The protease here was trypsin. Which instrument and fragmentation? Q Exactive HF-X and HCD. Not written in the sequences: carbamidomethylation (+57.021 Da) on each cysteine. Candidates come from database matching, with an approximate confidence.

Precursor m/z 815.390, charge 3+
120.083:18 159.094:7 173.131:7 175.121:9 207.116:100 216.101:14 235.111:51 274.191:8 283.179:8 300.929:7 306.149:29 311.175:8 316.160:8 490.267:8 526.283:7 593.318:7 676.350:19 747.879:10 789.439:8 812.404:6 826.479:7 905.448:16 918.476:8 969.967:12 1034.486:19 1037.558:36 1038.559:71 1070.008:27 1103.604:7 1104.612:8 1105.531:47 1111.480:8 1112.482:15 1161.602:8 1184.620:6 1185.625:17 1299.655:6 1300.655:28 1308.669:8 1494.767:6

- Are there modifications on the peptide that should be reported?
  None.

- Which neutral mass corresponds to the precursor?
  From (m/z − 1.00728) × 3 we get 2443.148 Da.

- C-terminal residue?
  Arginine (R).

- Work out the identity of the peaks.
  * 175.121 = y1
* 274.191 = y2
* 490.267 = y4
* 676.350 = y5
* 789.439 = y6
* 918.476 = y7
* 1161.602 = y9
* 1308.669 = y10
* 1494.767 = y11
* 747.879 = y11++
* 812.404 = y12++
* 905.448 = y13++
* 969.967 = y14++
* 1034.486 = y15++
* 1070.008 = y16++
* 1105.531 = y17++
* 235.111 = b2
* 306.149 = b3
* 207.116 = a2
* 120.083 = immonium F
* 159.094 = immonium W

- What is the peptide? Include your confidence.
  SFAAEEWEWFDKEIWSEVR (prob. 99%)
Probably mixed in: GASIDFPDSVIGFFR (2+), giving b3 216.101, y4 526.283, y9 1037.558, y10 1184.620, y11 1299.655